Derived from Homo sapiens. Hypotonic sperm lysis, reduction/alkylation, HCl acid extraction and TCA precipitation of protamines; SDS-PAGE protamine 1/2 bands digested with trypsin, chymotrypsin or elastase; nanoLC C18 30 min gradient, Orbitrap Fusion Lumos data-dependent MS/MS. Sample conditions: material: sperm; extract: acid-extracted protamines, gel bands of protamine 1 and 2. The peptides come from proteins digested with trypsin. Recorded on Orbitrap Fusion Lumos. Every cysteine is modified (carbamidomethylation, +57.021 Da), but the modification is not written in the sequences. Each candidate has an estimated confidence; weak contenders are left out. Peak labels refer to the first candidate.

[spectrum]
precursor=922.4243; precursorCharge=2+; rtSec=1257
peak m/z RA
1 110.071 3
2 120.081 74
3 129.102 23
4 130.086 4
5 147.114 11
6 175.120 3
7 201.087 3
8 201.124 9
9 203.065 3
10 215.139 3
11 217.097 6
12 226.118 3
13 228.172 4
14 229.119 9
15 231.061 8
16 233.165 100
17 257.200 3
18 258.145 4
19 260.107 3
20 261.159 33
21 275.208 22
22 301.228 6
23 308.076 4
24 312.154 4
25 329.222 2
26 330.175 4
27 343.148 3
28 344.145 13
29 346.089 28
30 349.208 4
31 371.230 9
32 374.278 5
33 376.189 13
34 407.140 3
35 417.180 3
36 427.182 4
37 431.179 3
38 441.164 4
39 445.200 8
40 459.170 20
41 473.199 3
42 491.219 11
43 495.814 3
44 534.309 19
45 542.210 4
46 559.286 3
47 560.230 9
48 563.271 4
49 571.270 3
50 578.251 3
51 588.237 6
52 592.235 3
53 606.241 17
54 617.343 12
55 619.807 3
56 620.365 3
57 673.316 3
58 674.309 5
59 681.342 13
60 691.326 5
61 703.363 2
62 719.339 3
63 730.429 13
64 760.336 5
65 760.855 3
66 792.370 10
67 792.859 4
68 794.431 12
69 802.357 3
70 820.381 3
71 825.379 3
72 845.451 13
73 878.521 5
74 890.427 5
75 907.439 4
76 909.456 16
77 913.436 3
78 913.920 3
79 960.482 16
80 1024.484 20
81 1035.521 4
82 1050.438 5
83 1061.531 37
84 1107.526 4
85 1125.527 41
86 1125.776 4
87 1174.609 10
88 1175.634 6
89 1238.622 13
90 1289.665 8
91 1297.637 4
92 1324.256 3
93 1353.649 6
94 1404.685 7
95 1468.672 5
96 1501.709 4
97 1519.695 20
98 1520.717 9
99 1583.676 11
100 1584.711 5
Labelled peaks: 120.081 [F immonium], 129.102 [y1-H2O], 130.086 [y1-NH3], 147.114 [y1], 201.124 [internal LD-CO], 203.065 [internal DD-CO], 215.139 [internal LT], 228.172 [internal VK], 229.119 [internal LD], 231.061 [internal DD], 233.165 [a2], 257.200 [y2-H2O], 260.107 [internal CV], 261.159 [b2], 275.208 [y2], 308.076 [internal M(ox)C], 344.145 [internal LDD], 346.089 [internal DDD], 374.278 [y3], 376.189 [b3], 459.170 [internal LDDD], 473.199 [b4-H2O], 491.219 [b4], 534.309 [y4], 563.271 [y9++], 578.251 [a5], 588.237 [b5-H2O], 606.241 [b5], 617.343 [y5-CH4SO], 619.807 [y10++], 681.342 [y5], 719.339 [b6], 730.429 [y6-CH4SO], 794.431 [y6], 802.357 [b7-H2O], 820.381 [b7], 890.427 [precursor-CH4SO++], 909.456 [y7], 913.436 [precursor-H2O++], 913.920 [precursor-NH3++], 960.482 [y8-CH4SO], 1024.484 [y8], 1050.438 [b9], 1061.531 [y9-CH4SO], 1107.526 [y9-H2O], 1125.527 [y9], 1238.622 [y10], 1353.649 [y11], 1468.672 [y12], 1519.695 [y13-CH4SO], 1583.676 [y13]
ID: FLDDDLTDDIM(ox)CVKK
Probability correct: 99%
Other contenders: n/a
Chemical formula: C78H126N18O29S2
Calculated monoisotopic mass: 1842.8380 Da
Share of listed intensity explained: 76%
Backbone bonds with an ion: 13 of 14
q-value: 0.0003
From protein: Alpha-lactalbumin (LALBA, P00711)
Location: 99-113
Protein's organism: Bos taurus
Stretches of unproven order: F1-L2